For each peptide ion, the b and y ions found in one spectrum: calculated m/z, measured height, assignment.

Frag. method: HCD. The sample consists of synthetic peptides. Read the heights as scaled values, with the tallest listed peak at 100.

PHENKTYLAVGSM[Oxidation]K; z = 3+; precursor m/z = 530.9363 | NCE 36
147.1128	18	y1
235.1190	100	b2
294.1482	20	y2
354.1772	12	b6^2
361.1993	1	y7^2
364.1616	15	b3
435.7089	8	b7^2
438.2017	55	y4
478.2045	6	b4
527.7695	6	b9^2
537.2701	44	y5
606.2994	20	b5
608.3073	66	y6
678.8450	2	y12^2
707.3471	7	b6
721.3913	30	y7
747.3745	4	y13^2
870.4105	5	b7
884.4546	10	y8
983.4945	2	b8
985.5023	5	y9
1054.5316	3	b9

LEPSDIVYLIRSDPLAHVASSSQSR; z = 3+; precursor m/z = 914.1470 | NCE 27
175.1190	8	y1
243.1339	43	b2
479.7387	29	y9^2
515.2573	14	y10^2
620.3256	97	y12^2
651.3057	14	y6
655.3297	5	b6
722.3428	58	y7
821.4112	25	y8
891.9855	9	b16^2
958.4701	14	y9
960.5149	13	b17^2
994.0214	34	y18^2
1010.0491	9	b18^2
1029.5072	18	y10
1043.5557	30	y19^2
1045.5676	9	b19^2
1143.6296	7	b10
1157.6111	13	y21^2
1201.1272	13	y22^2
1239.6440	9	y12
1249.6536	100	y23^2
1501.7897	21	b13

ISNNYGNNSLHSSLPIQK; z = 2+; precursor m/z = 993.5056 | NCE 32
147.1128	7	y1
201.1234	4	b2
275.1714	31	y2
315.1663	3	b3
388.2554	6	y3
429.2092	10	b4
485.3082	100	y4
592.2725	10	b5
598.3923	9	y5
649.2940	2	b6
651.2971	1	b12^2
685.4243	9	y6
697.8730	3	y13^2
772.4564	21	y7
779.4046	5	y14^2
836.4261	4	y15^2
856.4235	2	b16^2
893.4476	9	y16^2
909.5153	25	y8
936.9636	7	y17^2
964.4119	2	b9
1022.5993	6	y9
1109.6313	9	y10
1214.5549	9	b11
1223.6743	7	y11
1301.5869	6	b12
1337.7172	4	y12
1388.6189	10	b13
1394.7386	25	y13
1501.7030	16	b14
1557.8020	5	y14
1671.8448	2	y15
1711.8398	3	b16

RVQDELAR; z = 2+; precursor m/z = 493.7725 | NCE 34
175.1190	93	y1
246.1561	6	y2
250.1348	1	b4^2
256.1768	4	b2
314.6561	3	b5^2
359.2401	29	y3
366.1878	1	y6^2
371.1981	1	b6^2
384.2354	7	b3
406.7167	1	b7^2
488.2827	100	y4
499.2623	100	b4
603.3097	10	y5
628.3049	61	b5
731.3682	24	y6
741.3890	39	b6
812.4261	37	b7
830.4366	36	y7

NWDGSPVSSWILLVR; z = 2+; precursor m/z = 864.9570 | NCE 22
175.1190	12	y1
274.1874	11	y2
301.1295	38	b2
387.2714	12	y3
416.1565	12	b3
473.1779	6	b4
500.3555	12	y4
560.2100	48	b5
585.3557	5	y10^2
613.4396	6	y5
628.8717	1	y11^2
657.2627	1	b6
714.8959	2	y13^2
756.3311	9	b7
799.5189	6	y6
807.9355	9	y14^2
843.3632	2	b8
886.5509	8	y7
930.3952	2	b9
973.5829	21	y8
1072.6514	3	y9
1116.4745	2	b10
1169.7041	100	y10
1229.5586	5	b11
1256.7361	8	y11
1313.7576	18	y12
1342.6426	3	b12
1428.7845	25	y13
1455.7267	2	b13
1554.7952	3	b14

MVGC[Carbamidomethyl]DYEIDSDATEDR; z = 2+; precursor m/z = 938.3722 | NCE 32
175.1190	57	y1
231.1162	44	b2
288.1376	28	b3
290.1459	31	y2
419.1885	16	y3
520.2361	27	y4
591.2733	22	y5
908.3592	10	y8
1021.4432	10	y9
1313.5492	8	y11
1588.6068	17	y13
1645.6283	100	y14

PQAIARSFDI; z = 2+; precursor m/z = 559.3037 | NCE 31
132.1019	8	y1
226.1186	60	b2
247.1288	2	y2
297.1557	26	b3
410.2398	7	b4
436.2429	6	b8^2
493.7563	20	b9^2
637.3304	4	y5
708.3675	21	y6
821.4516	24	y7
871.4785	4	b8
892.4887	100	y8
1020.5472	28	y9

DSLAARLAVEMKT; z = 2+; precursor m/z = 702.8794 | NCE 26
120.0655	33	y1
248.1605	33	y2
316.1503	8	b3
379.2010	27	y3
387.1874	6	b4
508.2436	14	y4
513.7825	14	b10^2
579.3028	16	b11^2
607.3120	7	y5
614.3256	9	b6
643.3503	100	b12^2
645.3659	37	y12^2
798.4468	23	b8
897.5153	43	b9
1026.5579	80	b10
1157.5983	91	b11

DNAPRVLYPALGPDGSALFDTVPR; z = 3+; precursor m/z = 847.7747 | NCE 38
175.1190	54	y1
230.0771	14	b2
272.1717	57	y2
301.1143	14	b3
371.2401	14	y3
472.2878	100	y4
513.7720	9	b9^2
549.2905	8	b10^2
554.2681	11	b5
587.3148	36	y5
637.8224	8	y12^2
653.3365	9	b6
734.3832	68	y6
766.4206	37	b7
847.4672	67	y7
847.9285	13	b17^2
918.5043	45	y8
929.4839	76	b8
1005.5364	21	y9
1062.5579	54	y10
1097.5739	66	b10
1177.5848	28	y11
1210.6578	24	b11
1267.6793	32	b12
1274.6376	36	y12
1331.6591	36	y13

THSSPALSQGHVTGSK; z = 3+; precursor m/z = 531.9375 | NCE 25
147.1128	3	y1
234.1448	1	y2
239.1139	48	b2
255.6190	2	b5^2
291.1375	1	b6^2
291.1663	3	y3
314.6743	3	y6^2
326.1459	6	b3
343.1850	4	y7^2
347.6796	5	b7^2
391.1956	3	b8^2
392.2140	6	y4
407.2143	3	y8^2
413.1779	3	b4
450.7303	11	y9^2
483.7356	2	b10^2
491.2824	4	y5
507.2724	3	y10^2
542.7909	1	y11^2
552.2651	5	b11^2
581.2678	15	b6
591.3173	38	y12^2
601.7993	3	b12^2
628.3413	5	y6
634.8333	18	y13^2
652.3231	2	b13^2
678.3493	100	y14^2
680.8339	1	b14^2
685.3628	17	y7
694.3519	9	b7
724.3499	5	b15^2
746.8788	1	y15^2
781.3839	2	b8
813.4213	7	y8
900.4534	15	y9
909.4424	1	b9
966.4639	2	b10
1013.5374	2	y10
1084.5746	1	y11
1181.6273	1	y12

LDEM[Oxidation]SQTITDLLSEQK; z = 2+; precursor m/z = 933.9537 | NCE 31
147.1128	15	y1
229.1183	33	b2
275.1714	31	y2
358.1609	48	b3
404.2140	17	y3
491.2460	100	y4
505.1963	29	b4
592.2283	8	b5
604.3301	43	y5
717.4141	35	y6
720.2869	9	b6
821.3345	8	b7
832.4411	29	y7
933.4888	98	y8
1046.5729	47	y9
1147.6205	70	y10
1150.4933	5	b10
1275.6791	16	y11
1362.7111	44	y12